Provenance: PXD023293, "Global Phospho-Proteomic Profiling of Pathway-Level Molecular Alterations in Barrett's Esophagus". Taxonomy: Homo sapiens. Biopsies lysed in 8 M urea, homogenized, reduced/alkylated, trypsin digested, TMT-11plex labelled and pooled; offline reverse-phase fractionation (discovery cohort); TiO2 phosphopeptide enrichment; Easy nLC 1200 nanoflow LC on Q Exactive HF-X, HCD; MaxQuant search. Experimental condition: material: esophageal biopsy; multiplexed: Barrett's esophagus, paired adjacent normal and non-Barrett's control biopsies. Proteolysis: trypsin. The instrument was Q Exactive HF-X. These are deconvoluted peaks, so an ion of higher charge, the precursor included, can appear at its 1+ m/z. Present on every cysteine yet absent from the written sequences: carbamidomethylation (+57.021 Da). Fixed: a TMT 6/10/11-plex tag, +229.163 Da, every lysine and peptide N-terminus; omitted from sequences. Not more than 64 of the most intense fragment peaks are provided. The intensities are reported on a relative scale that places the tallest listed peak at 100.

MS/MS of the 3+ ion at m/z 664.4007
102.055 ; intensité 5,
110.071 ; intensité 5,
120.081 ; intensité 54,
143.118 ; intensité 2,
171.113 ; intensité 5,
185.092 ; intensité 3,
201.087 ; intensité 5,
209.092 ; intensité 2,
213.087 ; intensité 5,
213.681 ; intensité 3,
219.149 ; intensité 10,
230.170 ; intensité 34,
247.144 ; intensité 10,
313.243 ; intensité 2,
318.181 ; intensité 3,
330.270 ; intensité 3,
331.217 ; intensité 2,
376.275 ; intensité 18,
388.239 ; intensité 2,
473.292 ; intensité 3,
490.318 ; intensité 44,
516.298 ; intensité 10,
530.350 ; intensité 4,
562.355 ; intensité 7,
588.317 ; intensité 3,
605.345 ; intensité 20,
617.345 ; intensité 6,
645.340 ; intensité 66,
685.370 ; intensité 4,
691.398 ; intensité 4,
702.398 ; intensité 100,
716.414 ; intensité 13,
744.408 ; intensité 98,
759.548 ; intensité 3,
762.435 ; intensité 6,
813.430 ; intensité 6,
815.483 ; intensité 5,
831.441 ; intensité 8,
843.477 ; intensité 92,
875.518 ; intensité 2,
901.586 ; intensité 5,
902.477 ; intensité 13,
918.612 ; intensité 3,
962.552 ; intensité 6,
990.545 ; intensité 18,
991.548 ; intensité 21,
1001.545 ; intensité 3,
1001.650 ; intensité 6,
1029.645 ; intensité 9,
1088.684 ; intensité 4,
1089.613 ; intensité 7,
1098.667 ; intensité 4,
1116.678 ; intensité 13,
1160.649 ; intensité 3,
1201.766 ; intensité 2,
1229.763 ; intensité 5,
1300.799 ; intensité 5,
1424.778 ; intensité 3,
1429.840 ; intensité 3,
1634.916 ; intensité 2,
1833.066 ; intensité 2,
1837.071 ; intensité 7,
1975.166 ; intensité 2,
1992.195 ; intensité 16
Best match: KSLNQSLAEWK
Certainty: 0.90
Runners-up: nothing close
Molecular formula: C82[13C]12H154N19[15N]3O24
Mass error: -0.9 ppm
Explained intensity: 17%
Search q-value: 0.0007
Precursor neutral mass: 1990.180 Da
Assigned peaks:
imm. E: 102.06
tag ion: 230.17
y1: 376.28
y2: 562.36
y3: 691.40
a3: 759.55
y4: 762.44
y5: 875.52
b4: 901.59
y6: 962.55
a5: 1001.65
b5: 1029.65
a6: 1088.68
b6-H2O: 1098.67
b6: 1116.68
a7: 1201.77
b7: 1229.76
b8: 1300.80
b9: 1429.84